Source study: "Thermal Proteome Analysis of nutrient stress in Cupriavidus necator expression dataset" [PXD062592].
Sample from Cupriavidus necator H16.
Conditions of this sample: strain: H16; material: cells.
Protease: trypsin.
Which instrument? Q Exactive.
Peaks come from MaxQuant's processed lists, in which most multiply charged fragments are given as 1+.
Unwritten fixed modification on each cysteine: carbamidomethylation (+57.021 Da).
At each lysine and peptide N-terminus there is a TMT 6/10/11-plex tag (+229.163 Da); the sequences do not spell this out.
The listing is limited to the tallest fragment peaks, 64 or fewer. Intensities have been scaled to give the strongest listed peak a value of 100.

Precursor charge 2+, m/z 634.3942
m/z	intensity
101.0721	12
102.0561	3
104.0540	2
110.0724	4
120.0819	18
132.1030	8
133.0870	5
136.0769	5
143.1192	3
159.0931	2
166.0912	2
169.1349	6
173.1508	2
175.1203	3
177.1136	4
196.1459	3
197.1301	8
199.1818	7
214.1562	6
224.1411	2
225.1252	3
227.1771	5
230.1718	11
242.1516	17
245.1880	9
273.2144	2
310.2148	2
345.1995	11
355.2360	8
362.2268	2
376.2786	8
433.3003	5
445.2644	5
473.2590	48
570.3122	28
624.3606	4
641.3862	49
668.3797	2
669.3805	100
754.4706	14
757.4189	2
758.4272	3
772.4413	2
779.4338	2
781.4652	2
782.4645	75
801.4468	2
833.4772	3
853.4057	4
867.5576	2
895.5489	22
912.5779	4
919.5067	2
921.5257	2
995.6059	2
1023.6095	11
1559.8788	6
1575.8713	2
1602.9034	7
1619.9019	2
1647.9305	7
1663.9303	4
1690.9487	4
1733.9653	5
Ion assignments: 101.07 [imm. Q]; 132.10 [y1]; 169.13 [int PV-CO]; 197.13 [int PV]; 214.16 [int LQ-CO]; 227.18 [y2-H2O]; 230.17 [cleaved tag]; 242.15 [int LQ]; 245.19 [y2]; 310.21 [int PVI]; 345.20 [b1]; 355.24 [y3-H2O]; 445.26 [a2]; 473.26 [b2]; 570.31 [b3]; 641.39 [a4]; 669.38 [b4]; 754.47 [a5]; 782.46 [b5]; 867.56 [a6]; 895.55 [b6]; 1023.61 [b7]
Peptide: DQPVILQLL
Reliability: 99%
Modified residues: only the fixed ones
Molecular formula: C56[13C]4H103N12[15N]O16
Monoisotopic mass: 1266.7750 Da
Intensity explained: 74%
Neutral mass: 1266.774 Da
Termini: one end was not made by the enzyme
Order not fixed by the main ion series: none